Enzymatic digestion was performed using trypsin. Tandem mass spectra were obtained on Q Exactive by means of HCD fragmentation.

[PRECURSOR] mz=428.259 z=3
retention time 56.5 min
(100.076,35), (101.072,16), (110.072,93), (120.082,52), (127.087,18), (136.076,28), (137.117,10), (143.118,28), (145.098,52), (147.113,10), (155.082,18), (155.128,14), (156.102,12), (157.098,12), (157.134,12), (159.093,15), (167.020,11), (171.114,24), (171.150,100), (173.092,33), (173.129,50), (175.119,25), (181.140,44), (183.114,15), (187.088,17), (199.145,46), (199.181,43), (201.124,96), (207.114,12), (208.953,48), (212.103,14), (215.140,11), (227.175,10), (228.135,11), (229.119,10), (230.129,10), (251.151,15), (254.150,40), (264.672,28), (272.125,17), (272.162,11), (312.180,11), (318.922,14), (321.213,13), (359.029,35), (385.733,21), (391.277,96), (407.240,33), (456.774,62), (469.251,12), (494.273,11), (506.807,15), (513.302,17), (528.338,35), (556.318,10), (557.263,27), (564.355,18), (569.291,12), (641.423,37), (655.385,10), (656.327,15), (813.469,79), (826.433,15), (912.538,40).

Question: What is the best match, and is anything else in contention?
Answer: ATVVVGDLHPLR[+6.0201]
ID confidence: very strong, 99%
Alternative assignments: nothing close

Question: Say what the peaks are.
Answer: y3 391.277, imm. H 110.072, y7 813.469, y8(2+) 456.774, a2 145.098, y1 181.140, b3-H2O 254.150, y8 912.538, y5 641.423, y4 528.338, b2 173.092, y7(2+) 407.240, y4(2+) 264.672, b2-H2O 155.082, int. VGD 272.125, y5(2+) 321.213, b3 272.162

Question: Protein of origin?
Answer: Ribosome biogenesis protein SLX9 homolog (SLX9, Q9NSI2), residues 137 to 148.

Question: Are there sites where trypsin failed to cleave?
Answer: Missed sites: 0.